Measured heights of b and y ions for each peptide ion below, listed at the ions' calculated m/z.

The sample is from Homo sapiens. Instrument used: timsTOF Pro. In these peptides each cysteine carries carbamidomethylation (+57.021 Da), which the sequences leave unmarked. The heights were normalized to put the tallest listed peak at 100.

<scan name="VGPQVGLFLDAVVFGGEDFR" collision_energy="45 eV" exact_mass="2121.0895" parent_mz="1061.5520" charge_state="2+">
<m_z>481.277 538.298 623.278 680.300 798.451 827.368 911.535 926.437 1097.599 1196.667 1324.653</m_z>
<intensity>23 88 100 82 64 80 76 70 76 23 67</intensity>
<ann>"b5+" "b6+" "y5+" "y6+" "b8+" "y7+" "b9+" "y8+" "b11+" "b12+" "y12+"</ann>
</scan>

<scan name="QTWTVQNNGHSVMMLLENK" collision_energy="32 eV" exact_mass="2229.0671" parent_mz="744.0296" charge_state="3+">
<m_z>390.198 503.282 517.241 616.366 686.839 807.890 858.410 878.447 907.948 977.516 985.467 1000.988 1064.548</m_z>
<intensity>51 40 27 65 64 78 100 76 83 58 42 47 42</intensity>
<ann>"y3+" "y4+" "b4+" "y5+" "y12++" "y14++" "b7+" "y7+" "y16++" "y8+" "b17++" "y17++" "y9+"</ann>
</scan>

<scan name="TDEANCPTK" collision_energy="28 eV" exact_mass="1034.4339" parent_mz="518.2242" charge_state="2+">
<m_z>345.213 505.244 531.205 619.287 690.324 819.367 934.393</m_z>
<intensity>68 44 95 86 53 100 59</intensity>
<ann>"y3+" "y4+" "b5+" "y5+" "y6+" "y7+" "y8+"</ann>
</scan>